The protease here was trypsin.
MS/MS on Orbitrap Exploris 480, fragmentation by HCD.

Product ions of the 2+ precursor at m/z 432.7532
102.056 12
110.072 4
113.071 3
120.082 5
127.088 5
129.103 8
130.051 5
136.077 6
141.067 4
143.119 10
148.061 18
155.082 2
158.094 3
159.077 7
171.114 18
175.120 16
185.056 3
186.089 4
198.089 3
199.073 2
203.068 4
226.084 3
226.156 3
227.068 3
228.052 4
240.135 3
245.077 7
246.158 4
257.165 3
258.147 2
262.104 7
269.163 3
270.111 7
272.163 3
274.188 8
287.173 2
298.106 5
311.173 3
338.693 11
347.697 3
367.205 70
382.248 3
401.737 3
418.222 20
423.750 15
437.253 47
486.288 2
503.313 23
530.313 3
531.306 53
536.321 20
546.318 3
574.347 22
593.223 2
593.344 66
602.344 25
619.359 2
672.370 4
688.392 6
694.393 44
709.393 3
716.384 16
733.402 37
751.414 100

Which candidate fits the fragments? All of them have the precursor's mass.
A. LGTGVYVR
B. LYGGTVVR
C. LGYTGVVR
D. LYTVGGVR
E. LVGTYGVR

(A)
b and y ions that find a matching peak: 10 for A, 3 for B, 6 for C, 3 for D and 3 for E.

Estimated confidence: 0.99
Labelled peaks: 136.08 (immonium Y) | 141.07 (int GT-H2O) | 143.12 (a(2)) | 158.09 (y(1)-NH3) | 159.08 (int GT) | 171.11 (b(2)) | 175.12 (y(1)) | 240.14 (int TGV-H2O) | 257.17 (y(2)-NH3) | 258.15 (int TGV) | 272.16 (b(3)) | 274.19 (y(2)) | 311.17 (b(4)-H2O) | 338.69 (y(6)-H2O++) | 347.70 (y(6)++) | 367.21 (y(7)-H2O++) | 423.75 (parent-H2O++) | 437.25 (y(3)) | 536.32 (y(4)) | 593.34 (y(5)) | 672.37 (b(7)-H2O) | 694.39 (y(6)) | 733.40 (y(7)-H2O) | 751.41 (y(7))